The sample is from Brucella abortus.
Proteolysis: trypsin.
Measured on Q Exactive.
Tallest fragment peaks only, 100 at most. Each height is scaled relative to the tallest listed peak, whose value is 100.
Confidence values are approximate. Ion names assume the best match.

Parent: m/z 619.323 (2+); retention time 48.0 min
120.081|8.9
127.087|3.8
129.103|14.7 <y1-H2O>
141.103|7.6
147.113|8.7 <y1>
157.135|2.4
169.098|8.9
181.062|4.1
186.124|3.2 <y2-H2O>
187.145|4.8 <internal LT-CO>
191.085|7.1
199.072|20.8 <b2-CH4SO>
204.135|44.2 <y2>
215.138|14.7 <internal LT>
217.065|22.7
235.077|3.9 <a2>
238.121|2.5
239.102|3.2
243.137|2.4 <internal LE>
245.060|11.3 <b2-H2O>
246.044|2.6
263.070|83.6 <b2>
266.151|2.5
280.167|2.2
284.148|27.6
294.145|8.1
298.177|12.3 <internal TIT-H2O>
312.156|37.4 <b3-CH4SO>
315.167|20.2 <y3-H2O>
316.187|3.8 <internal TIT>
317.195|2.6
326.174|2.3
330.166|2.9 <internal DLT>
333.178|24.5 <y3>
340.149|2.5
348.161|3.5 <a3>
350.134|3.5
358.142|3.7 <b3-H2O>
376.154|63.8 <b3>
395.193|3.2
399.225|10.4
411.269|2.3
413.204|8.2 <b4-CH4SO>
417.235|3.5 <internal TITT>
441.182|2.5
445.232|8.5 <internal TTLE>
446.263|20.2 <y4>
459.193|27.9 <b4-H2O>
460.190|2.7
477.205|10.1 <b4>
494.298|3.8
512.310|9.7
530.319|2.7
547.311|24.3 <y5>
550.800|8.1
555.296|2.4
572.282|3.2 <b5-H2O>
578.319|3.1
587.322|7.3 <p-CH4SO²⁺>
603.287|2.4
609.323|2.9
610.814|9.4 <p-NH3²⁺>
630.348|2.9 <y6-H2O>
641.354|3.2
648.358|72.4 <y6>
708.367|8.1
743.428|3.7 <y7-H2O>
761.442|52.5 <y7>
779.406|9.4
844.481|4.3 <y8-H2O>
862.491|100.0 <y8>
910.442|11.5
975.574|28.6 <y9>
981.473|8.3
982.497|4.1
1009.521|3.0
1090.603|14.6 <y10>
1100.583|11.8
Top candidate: M[Oxidation]DLTITTLEGK (0.99)
PTMs: oxidation on M1; Monoisotopic mass: 1236.6272 Da; Matched intensity: 77%; Bonds covered: 10 of 10; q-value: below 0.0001; Protein: Large ribosomal subunit protein uL4 (rplD, Q57CQ9); Protein positions: 1-11; Taxon: Brucella abortus; Neutral mass: 1236.631 Da